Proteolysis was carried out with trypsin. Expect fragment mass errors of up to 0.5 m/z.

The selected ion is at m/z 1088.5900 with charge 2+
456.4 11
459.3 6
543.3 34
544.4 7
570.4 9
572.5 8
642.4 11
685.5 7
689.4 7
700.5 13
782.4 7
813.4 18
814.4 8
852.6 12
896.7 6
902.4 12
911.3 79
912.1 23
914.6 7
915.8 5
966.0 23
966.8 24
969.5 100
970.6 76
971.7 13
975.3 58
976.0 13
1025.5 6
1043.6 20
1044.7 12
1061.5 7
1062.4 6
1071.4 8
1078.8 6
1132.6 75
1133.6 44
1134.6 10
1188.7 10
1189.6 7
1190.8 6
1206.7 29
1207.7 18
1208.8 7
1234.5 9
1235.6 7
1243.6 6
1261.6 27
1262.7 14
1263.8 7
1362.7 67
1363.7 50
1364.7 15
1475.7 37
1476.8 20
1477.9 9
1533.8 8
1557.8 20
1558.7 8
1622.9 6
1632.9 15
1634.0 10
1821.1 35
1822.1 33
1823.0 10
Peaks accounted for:
456.4 → y4
543.3 → y5
642.4 → y6
969.5 → y9
1132.6 → y10
1261.6 → y11
1362.7 → y12
1475.7 → y13
1622.9 → y14
1821.1 → y16
911.3 → y16²⁺
975.3 → y17²⁺
700.5 → b6
813.4 → b7
914.6 → b8
1043.6 → b9
1206.7 → b10
1533.8 → b13
1632.9 → b14
1243.6 → y11-H2O
896.7 → b8-H2O
1025.5 → b9-H2O
1188.7 → b10-H2O
544.4 → y5 iso1
814.4 → b7 iso1
970.6 → y9 iso1
1044.7 → b9 iso1
1133.6 → y10 iso1
1207.7 → b10 iso1
1262.7 → y11 iso1
1363.7 → y12 iso1
1476.8 → y13 iso1
1634.0 → b14 iso1
1822.1 → y16 iso1
Putative IDs:
1. LLQPTFITEYPTEVSPLAR selected as M+1	weak, 50%
2. LIQPTFITEYPTEVSPLAR selected as M+1	weak, 50%
Mass alone cannot separate the I and L versions.